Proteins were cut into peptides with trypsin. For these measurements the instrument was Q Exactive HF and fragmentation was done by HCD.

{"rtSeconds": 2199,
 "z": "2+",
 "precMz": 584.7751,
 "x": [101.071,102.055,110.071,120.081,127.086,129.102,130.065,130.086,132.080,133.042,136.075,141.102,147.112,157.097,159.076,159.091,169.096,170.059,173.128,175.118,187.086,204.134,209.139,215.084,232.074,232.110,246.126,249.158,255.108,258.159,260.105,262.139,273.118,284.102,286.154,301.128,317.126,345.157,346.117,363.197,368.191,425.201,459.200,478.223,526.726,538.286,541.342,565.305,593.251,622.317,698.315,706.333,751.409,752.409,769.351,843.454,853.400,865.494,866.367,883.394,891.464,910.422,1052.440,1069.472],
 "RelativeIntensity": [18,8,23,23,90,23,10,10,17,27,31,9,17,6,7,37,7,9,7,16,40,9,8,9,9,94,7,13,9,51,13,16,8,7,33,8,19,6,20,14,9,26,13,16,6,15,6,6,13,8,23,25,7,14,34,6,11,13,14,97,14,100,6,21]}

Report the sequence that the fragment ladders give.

The precursor at m/z 584.7751 with charge 2+ has a neutral mass of 1167.536 Da.

From a start of water plus a proton (19.018), the y ions read from the C-terminal end:
y1 147.112: +128.094 = K
y2 262.139: +115.027 = D
y3 425.201: +163.062 = Y
y4 538.286: +113.085 = L/I
y5 698.315: +160.029 = C(+57.02)
y6 769.351: +71.036 = A
y7 883.394: +114.043 = N
y8 1069.472: +186.078 = W
Interval from the last y ion to the full peptide (MH+): 99.07 = V

Matched peptide: VWNAC(cam)LYDK. Calculated mass: 1167.538 Da. The mass differences alone cannot distinguish L from I.

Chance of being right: 0.99
Peak annotations:
m/z 883.39: y7
m/z 258.16: a2
m/z 159.09: W immonium
m/z 769.35: y6
m/z 286.15: b2
m/z 136.08: Y immonium
m/z 133.04: C(cam) immonium
m/z 425.20: y3
m/z 129.10: y1-18
m/z 698.32: y5
m/z 1069.47: y8
m/z 346.12: int. NAC(cam)
m/z 147.11: y1
m/z 262.14: y2
m/z 538.29: y4
m/z 866.37: y7-17
m/z 459.20: int. NAC(cam)L
m/z 130.09: y1-17
m/z 526.73: y8-17^2
m/z 345.16: int. AC(cam)L
m/z 1052.44: y8-17